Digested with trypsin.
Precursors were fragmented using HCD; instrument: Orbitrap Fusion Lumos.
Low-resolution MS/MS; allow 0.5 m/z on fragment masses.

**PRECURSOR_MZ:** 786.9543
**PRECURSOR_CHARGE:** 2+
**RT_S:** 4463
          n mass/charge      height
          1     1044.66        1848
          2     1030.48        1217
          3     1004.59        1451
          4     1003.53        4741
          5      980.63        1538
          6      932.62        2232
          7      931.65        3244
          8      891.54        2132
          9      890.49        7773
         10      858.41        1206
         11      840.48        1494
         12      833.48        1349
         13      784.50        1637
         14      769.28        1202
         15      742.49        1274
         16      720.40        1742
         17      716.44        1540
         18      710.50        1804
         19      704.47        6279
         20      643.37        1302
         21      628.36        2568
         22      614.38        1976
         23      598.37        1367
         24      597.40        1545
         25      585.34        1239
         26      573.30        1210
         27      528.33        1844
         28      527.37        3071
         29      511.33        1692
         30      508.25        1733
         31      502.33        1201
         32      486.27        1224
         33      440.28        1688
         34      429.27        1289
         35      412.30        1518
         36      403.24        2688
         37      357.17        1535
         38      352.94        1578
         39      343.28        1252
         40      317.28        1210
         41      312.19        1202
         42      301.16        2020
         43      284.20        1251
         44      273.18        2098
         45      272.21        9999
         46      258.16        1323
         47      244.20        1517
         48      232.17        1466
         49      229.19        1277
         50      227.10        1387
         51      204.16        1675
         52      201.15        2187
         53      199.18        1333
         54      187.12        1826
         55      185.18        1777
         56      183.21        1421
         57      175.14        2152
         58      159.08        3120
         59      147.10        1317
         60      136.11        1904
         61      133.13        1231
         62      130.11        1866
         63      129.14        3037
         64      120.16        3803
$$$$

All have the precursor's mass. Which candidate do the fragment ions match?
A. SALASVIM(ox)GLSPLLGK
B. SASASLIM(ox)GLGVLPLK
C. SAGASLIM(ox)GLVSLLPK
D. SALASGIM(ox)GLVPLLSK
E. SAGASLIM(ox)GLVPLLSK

A = SALASVIM(ox)GLSPLLGK. The b and y ions that match come to 11 for A, 7 for B, 5 for C, 5 for D and 3 for E.

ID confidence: 0.99
Fragment assignments:
147.10	y1
204.16	y2
317.28	y3
527.37	y5
614.38	y6
784.50	y8
931.65	y9
1044.66	y10
159.08	b2
272.21	b3
343.28	b4
129.14	y1-H2O
187.12	y2-NH3
597.40	y6-NH3
710.50	y7-NH3
511.33	b6-H2O
244.20	a3
412.30	y4-H2O or b5-H2O
932.62	y9 isotope